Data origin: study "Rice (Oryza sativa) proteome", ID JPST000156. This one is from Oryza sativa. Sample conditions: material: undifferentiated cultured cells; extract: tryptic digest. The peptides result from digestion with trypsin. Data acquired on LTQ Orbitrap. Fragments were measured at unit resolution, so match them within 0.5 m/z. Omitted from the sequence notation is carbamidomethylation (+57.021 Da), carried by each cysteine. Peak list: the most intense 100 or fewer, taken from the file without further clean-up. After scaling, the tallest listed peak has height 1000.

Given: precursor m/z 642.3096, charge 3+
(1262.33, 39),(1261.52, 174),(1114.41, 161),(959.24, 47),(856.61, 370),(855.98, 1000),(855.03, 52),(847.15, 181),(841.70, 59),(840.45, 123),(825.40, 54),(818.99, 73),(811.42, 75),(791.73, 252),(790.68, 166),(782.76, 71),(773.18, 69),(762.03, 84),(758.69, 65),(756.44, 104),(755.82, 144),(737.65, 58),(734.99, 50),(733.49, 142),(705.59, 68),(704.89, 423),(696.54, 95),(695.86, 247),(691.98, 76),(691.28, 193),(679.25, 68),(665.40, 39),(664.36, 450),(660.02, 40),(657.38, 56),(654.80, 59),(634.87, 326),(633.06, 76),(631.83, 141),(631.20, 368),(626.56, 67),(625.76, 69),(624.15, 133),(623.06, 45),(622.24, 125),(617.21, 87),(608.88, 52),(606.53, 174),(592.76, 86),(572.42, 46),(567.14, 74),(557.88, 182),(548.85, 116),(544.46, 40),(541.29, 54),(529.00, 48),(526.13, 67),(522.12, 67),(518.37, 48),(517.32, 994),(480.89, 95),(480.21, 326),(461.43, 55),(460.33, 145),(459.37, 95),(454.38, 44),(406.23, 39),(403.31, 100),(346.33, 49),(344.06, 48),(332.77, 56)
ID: TLEAELGDREFFGGGGGGR, probability 0.99
Elemental formula: C82H125N25O29
Calculated mass: 1923.9075 Da
Protein match: Probable glutathione S-transferase GSTU1 (GSTU1, Q10CE7)
Interpreted peaks: y4 346.33, y5 +G 403.31, y6 +G 460.33, y7 +G 517.32, y8 +F 664.36, y8++ 332.77, y9++ +F 406.23, y12++ +DRE 606.53, y13++ +G 634.87, y14++ +L 691.28, y15++ +E 755.82, y16++ +A 791.73, y17++ +E 855.98, b5 544.46, b6 +L 657.38, b10 1114.41, b10++ 557.88, b11 +F 1261.52, b11++ 631.20, b12++ +F 704.89, b13++ +G 733.49, b14++ +G 762.03, b15++ +G 790.68, b16++ +G 818.99, b11-H2O++ 622.24, b12-H2O++ 695.86, y11++ or b10-H2O++ 548.85, y17-H2O++ or b17++ 847.15, y6 iso1 461.43, y7 iso1 518.37, y8 iso1 665.40, b11 iso1 1262.33